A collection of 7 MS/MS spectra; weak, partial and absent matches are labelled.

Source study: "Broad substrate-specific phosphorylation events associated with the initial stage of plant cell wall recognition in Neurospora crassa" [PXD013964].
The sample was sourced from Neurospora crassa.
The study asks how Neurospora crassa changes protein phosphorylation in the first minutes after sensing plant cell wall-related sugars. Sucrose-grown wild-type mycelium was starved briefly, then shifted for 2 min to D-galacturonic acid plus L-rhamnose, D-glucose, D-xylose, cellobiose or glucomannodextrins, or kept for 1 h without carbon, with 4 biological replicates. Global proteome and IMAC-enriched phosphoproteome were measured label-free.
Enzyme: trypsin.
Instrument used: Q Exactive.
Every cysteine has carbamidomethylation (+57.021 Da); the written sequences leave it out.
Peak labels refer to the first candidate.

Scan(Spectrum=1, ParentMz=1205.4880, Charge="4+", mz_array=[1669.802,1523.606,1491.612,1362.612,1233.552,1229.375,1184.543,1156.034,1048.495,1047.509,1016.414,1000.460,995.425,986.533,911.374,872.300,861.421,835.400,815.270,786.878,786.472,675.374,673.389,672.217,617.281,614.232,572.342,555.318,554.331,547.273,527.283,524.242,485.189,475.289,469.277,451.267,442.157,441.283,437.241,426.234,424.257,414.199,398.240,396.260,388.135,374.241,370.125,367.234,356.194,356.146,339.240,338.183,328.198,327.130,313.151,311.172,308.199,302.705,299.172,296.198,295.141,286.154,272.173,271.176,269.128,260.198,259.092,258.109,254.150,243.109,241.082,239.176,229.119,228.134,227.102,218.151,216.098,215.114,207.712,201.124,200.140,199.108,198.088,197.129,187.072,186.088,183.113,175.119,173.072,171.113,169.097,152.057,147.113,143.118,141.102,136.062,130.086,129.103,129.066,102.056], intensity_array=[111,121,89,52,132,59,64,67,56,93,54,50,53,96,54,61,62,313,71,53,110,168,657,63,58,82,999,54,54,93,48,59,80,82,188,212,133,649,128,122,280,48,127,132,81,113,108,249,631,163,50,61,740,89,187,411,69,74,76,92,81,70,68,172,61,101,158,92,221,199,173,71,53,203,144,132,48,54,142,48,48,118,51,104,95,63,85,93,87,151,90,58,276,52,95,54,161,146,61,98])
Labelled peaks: no ion series assigned
Leading candidate: none found

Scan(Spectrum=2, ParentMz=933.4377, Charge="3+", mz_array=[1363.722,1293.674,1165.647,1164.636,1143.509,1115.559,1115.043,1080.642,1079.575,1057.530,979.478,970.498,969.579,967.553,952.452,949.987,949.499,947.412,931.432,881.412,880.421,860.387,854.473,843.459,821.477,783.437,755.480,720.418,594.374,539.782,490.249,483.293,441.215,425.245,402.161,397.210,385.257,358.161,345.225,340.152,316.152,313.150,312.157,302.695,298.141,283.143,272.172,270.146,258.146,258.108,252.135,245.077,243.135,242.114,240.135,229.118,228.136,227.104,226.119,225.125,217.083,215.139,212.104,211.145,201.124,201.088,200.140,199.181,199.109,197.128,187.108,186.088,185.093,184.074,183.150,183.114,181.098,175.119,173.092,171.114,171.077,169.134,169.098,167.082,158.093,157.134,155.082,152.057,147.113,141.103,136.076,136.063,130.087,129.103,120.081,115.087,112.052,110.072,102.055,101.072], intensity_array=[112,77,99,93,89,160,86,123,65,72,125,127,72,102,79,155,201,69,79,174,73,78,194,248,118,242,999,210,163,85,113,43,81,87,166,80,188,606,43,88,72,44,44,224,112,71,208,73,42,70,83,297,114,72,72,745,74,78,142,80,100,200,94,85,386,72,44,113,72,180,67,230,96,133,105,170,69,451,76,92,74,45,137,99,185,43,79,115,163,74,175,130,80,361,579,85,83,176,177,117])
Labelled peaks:
y(1) +R	175.12
y(3) +GL	345.23
y(7)	755.48
y(9) +VD	969.58
b(2) +LD	229.12
b(3) +E	358.16
y(1)-NH3	158.09
y(15)-H3PO4++	843.46
y(17)-H3PO4++	949.50
y(19)-H3PO4++	1057.53
y(20)-H3PO4++	1115.04
b(3)-H2O	340.15
a(2)	201.12
int IDS-H2O	298.14
int VDP	312.16
int IDS	316.15
Imm-Q	101.07
Imm-E	102.06
Imm-F	120.08
Leading candidate: LDEIDSEPDSRFS[+79.9663]EQVDPSLLGLR at M+1
Confidence: 60%
Lower-ranked matches: LDEIDSEPDS[+79.9663]RFSEQVDPSLLGLR at M+1, probability 30%
Same sequence; the site is what is uncertain.

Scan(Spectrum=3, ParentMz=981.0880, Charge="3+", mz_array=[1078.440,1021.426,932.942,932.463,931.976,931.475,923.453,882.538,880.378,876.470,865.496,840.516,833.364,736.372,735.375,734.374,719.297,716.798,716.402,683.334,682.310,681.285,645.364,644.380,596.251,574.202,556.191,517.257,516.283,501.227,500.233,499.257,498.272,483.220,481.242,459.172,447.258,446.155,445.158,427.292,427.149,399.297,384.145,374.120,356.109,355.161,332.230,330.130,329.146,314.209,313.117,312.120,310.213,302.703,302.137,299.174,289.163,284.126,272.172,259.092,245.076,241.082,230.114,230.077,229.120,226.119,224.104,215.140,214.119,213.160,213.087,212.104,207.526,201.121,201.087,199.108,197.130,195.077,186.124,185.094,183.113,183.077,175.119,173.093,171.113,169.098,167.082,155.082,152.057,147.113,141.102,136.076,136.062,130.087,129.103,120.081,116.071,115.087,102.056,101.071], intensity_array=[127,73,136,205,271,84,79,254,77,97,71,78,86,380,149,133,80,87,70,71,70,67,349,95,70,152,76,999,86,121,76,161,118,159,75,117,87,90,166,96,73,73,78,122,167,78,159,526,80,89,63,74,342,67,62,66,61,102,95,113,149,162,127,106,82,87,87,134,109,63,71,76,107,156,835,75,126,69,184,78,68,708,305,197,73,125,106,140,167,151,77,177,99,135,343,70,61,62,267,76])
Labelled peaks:
y(1) +R	175.12
y(2) +N	289.16
y(4) +PM	517.26
y(7) +NSD	833.36
y(9) +GM	1021.43
y(10) +G	1078.44
y(13)++ +PGE	681.29
b(2) +TA	173.09
b(6)	501.23
y(4)-NH3	500.23
b(2)-H2O	155.08
b(5)-H2O	384.15
b(6)-H2O	483.22
b(8)-H2O	683.33
Imm-E	102.06
Leading candidate: TADGGVVTVGGGDGGVLS[+79.9663]PGEGGMNSDPMNR at M+1
Confidence: 70%
Lower-ranked matches: TADGGVVT[+79.9663]VGGGDGGVLSPGEGGMNSDPMNR at M+1, probability 15%
Same sequence; the site is what is uncertain.

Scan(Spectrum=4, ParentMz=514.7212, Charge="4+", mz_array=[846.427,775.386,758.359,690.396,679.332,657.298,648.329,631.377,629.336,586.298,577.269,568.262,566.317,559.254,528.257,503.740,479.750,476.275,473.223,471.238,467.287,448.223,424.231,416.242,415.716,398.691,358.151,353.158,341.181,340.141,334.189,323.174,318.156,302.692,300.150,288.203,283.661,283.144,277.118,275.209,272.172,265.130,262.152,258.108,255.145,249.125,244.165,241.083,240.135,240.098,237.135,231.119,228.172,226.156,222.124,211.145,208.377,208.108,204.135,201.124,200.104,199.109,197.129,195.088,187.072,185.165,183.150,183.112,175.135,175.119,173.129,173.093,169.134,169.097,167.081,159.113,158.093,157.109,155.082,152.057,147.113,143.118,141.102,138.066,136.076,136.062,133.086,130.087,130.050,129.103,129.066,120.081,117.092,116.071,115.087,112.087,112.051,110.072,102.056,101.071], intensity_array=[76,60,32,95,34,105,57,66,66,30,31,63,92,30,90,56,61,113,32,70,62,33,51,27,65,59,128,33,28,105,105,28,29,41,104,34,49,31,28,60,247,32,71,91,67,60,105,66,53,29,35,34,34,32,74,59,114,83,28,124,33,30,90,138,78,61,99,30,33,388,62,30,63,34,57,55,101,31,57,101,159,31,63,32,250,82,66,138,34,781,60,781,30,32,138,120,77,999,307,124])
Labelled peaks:
y(1) +K	147.11
y(2) +G	204.14
b(2) +HG	195.09
b(3) +Y	358.15
b(4) +I	471.24
b(5) +G	528.26
b(6) +E	657.30
y(1)-H2O	129.10
y(1)-NH3	130.09
y(5)-H3PO4	566.32
y(5)-H3PO4++	283.66
y(7)-H3PO4++	398.69
y(8)-H3PO4++	448.22
y(10)-H3PO4++	577.27
b(3)-H2O	340.14
Imm-E	102.06
Imm-H	110.07
Imm-R-NH3	112.09
Imm-F	120.08
Imm-Y	136.08
Leading candidate: HGYIGEFEEVDDHRS[+79.9663]GK at M+1
Confidence: 99%
Formula: C85H124N25O33P; Monoisotopic mass: 2053.8531 Da

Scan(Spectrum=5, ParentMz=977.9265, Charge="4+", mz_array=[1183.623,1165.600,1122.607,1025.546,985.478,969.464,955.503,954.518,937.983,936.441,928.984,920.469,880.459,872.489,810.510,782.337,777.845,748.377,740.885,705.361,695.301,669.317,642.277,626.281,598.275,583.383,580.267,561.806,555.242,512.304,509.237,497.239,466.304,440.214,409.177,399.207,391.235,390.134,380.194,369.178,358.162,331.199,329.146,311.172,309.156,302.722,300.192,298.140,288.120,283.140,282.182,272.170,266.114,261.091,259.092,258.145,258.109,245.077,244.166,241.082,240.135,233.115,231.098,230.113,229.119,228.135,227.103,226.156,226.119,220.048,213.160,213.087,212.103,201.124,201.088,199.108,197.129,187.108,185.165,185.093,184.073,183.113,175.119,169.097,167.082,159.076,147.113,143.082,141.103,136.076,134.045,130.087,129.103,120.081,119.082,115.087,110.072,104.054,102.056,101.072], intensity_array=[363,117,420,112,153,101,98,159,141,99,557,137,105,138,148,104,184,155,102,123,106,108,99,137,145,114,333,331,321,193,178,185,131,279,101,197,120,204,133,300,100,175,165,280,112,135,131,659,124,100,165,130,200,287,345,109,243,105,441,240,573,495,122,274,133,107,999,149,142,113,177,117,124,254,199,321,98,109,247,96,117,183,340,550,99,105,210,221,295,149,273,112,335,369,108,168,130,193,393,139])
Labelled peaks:
y(1) +D	134.05
y(2) +V	233.12
b(2) +LV	213.16
b(3) +S	300.19
b(6) +LGL	583.38
b(8) +NL	810.51
b(11) +DEE	1183.62
b(3)-H2O	282.18
a(2)	185.17
Imm-E	102.06
Imm-M	104.05
Leading candidate: LVSLGLNLDEEPEAAADAPAAAEGTPAAETGDS[+79.9663]AMEEVD at M+2
Confidence: 35%
Lower-ranked matches: LVSLGLNLDEEPEAAADAPAAAEGTPAAET[+79.9663]GDSAMEEVD at M+2, probability 20%; LVSLGLNLDEEPEAAADAPAAAEGT[+79.9663]PAAETGDSAMEEVD at M+2, probability 5%
Same sequence; the site is what is uncertain.

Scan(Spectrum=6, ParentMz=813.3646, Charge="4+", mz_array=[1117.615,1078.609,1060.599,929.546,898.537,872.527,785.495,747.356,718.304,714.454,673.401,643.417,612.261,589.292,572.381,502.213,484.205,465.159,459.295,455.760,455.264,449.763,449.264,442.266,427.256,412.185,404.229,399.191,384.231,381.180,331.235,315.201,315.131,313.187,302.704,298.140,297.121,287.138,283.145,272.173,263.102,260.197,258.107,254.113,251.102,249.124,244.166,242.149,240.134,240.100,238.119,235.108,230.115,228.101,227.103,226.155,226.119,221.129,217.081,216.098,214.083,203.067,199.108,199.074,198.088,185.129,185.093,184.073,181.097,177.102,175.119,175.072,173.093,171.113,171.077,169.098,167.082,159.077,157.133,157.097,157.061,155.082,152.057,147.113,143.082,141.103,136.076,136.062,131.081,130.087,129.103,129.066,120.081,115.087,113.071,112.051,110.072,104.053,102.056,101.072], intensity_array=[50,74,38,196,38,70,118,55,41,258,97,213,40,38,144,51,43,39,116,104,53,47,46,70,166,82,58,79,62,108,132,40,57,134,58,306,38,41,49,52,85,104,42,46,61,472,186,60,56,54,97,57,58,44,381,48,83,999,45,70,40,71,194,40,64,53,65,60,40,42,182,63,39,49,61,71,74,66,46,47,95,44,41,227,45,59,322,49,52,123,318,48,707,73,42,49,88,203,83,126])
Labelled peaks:
y(1) +K	147.11
y(2) +L	260.20
y(3) +A	331.24
y(4) +Q	459.30
y(5) +L	572.38
y(6) +A	643.42
y(7) +A	714.45
y(8) +A	785.50
y(9) +S	872.53
y(10) +G	929.55
y(11) +M	1060.60
y(12) +G	1117.62
b(2) +TF	249.12
b(3) +Y	412.19
y(1)-H2O	129.10
y(1)-NH3	130.09
y(4)-NH3	442.27
a(2)	221.13
int AA-CO	115.09
int SA-CO	131.08
int AA	143.08
int AT-H2O	155.08
int SS-H2O	157.06
int PS-CO	157.10
int AL-CO	157.13
int SA	159.08
int PS-H2O	167.08
int TP-CO	171.11
int AT	173.09
int SS	175.07
int TP-H2O	181.10
int PS	185.09
int AL	185.13
int GSA-H2O	198.09
int SE-H2O	199.07
int TP	199.11
int GSA	216.10
int SE	217.08
int PE	227.10
int SAA	230.12
int LQ	242.15
int YS	251.10
int GSAA	287.14
int PEA	298.14
int ALQ	313.19
int TPEA	399.19
int PSSET	502.21
Imm-Q	101.07
Imm-E	102.06
Imm-M	104.05
Imm-F	120.08
Imm-Y	136.08
Leading candidate: TFYSSSAFS[+79.9663]PSSETPEATSSGMGSAAALQALK at M+2
Confidence: 30%
Lower-ranked matches: TFYSS[+79.9663]SAFSPSSETPEATSSGMGSAAALQALK at M+2, probability 15%; TFYSSS[+79.9663]AFSPSSETPEATSSGMGSAAALQALK at M+2, probability 15%; TFYS[+79.9663]SSAFSPSSETPEATSSGMGSAAALQALK at M+2, probability 15%
Same sequence; the site is what is uncertain.

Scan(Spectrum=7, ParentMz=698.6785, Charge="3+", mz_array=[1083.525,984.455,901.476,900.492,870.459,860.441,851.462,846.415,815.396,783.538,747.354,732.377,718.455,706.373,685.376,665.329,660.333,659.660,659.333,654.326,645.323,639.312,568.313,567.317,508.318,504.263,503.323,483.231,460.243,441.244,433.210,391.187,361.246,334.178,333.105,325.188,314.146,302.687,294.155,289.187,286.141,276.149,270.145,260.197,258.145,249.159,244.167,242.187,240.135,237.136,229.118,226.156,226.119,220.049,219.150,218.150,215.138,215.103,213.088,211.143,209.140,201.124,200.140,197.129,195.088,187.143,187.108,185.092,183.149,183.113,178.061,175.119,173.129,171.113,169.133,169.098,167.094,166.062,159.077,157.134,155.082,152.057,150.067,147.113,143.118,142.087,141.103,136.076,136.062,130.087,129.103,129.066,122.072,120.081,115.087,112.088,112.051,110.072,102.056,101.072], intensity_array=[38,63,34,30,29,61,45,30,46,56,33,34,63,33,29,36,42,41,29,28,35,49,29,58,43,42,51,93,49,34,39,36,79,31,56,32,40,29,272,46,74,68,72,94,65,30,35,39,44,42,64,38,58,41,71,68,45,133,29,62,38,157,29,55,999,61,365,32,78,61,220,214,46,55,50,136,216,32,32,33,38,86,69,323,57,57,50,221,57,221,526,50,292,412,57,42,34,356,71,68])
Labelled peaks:
y(1) +K	147.11
y(2) +I	260.20
y(3) +T	361.25
y(4) +F	508.32
y(6) +PL	718.46
b(2) +GH	195.09
b(3) +V	294.16
b(6)++ +FGE	314.15
y(1)-H2O	129.10
y(1)-NH3	130.09
y(2)-H2O	242.19
y(5)-NH3++	302.69
y(15)-H3PO4++	851.46
b(3)-H2O	276.15
b(12)-H3PO4++	639.31
a(2)	167.09
int VFGE	433.21
Imm-Q	101.07
Imm-E	102.06
Imm-H	110.07
Imm-R-NH3	112.09
Imm-F	120.08
Leading candidate: GHVFGEEQRPGT[+79.9663]PLFTIK at M+1
Confidence: 90%
Formula: C92H142N25O29P; Monoisotopic mass: 2092.0143 Da